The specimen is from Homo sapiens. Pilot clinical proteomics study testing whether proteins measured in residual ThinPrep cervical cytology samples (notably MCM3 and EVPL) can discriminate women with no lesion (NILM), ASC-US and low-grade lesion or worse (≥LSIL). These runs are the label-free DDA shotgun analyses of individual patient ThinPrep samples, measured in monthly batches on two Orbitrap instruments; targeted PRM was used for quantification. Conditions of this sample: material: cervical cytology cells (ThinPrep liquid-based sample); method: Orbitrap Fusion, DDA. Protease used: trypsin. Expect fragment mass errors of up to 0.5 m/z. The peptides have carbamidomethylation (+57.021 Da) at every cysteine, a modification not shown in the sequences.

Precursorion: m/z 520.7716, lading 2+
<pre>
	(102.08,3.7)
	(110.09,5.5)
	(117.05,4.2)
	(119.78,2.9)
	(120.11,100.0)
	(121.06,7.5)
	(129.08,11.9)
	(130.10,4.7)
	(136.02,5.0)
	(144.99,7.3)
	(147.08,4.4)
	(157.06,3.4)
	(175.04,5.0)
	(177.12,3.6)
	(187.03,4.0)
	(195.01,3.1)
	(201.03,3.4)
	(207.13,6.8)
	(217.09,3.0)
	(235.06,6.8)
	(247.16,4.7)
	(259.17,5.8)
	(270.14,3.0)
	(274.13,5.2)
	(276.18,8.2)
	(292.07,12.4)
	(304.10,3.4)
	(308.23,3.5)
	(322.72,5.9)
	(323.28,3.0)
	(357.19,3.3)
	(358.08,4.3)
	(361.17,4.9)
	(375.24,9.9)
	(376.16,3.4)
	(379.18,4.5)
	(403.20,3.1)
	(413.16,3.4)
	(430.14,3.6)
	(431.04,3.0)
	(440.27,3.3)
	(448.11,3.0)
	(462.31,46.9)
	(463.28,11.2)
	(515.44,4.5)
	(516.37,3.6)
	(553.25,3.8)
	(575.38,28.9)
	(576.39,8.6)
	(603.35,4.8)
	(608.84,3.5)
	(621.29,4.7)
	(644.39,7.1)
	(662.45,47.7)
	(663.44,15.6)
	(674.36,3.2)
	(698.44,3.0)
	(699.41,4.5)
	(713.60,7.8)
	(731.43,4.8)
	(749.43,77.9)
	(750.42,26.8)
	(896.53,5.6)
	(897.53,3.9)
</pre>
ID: SGFSSISVSR(+14.02)
Estimated probability: 55%
Alternative assignments: none
Neutral mass: 1039.529 Da
Assigned peaks:
<pre>
	(102.08,3.7) "n/a"
	(110.09,5.5) "n/a"
	(117.05,4.2) "a2"
	(119.78,2.9) "n/a"
	(120.11,100.0) "imm. F"
	(121.06,7.5) "n/a"
	(129.08,11.9) "n/a"
	(130.10,4.7) "n/a"
	(136.02,5.0) "n/a"
	(144.99,7.3) "b2"
	(147.08,4.4) "n/a"
	(157.06,3.4) "n/a"
	(175.04,5.0) "n/a"
	(177.12,3.6) "n/a"
	(187.03,4.0) "n/a"
	(195.01,3.1) "n/a"
	(201.03,3.4) "n/a"
	(207.13,6.8) "n/a"
	(217.09,3.0) "n/a"
	(235.06,6.8) "n/a"
	(247.16,4.7) "n/a"
	(259.17,5.8) "y2-NH3"
	(270.14,3.0) "n/a"
	(274.13,5.2) "b3-H2O"
	(276.18,8.2) "y2"
	(292.07,12.4) "b3"
	(304.10,3.4) "n/a"
	(308.23,3.5) "n/a"
	(322.72,5.9) "n/a"
	(323.28,3.0) "n/a"
	(357.19,3.3) "n/a"
	(358.08,4.3) "n/a"
	(361.17,4.9) "b4-H2O"
	(375.24,9.9) "y3"
	(376.16,3.4) "y3 isotope"
	(379.18,4.5) "b4"
	(403.20,3.1) "n/a"
	(413.16,3.4) "n/a"
	(430.14,3.6) "n/a"
	(431.04,3.0) "n/a"
	(440.27,3.3) "n/a"
	(448.11,3.0) "b5-H2O"
	(462.31,46.9) "y4"
	(463.28,11.2) "y4 isotope"
	(515.44,4.5) "n/a"
	(516.37,3.6) "n/a"
	(553.25,3.8) "n/a"
	(575.38,28.9) "y5"
	(576.39,8.6) "y5 isotope"
	(603.35,4.8) "n/a"
	(608.84,3.5) "n/a"
	(621.29,4.7) "n/a"
	(644.39,7.1) "y6-H2O"
	(662.45,47.7) "y6"
	(663.44,15.6) "y6 isotope"
	(674.36,3.2) "n/a"
	(698.44,3.0) "n/a"
	(699.41,4.5) "n/a"
	(713.60,7.8) "n/a"
	(731.43,4.8) "y7-H2O"
	(749.43,77.9) "y7"
	(750.42,26.8) "y7 isotope"
	(896.53,5.6) "y8"
	(897.53,3.9) "y8 isotope"
</pre>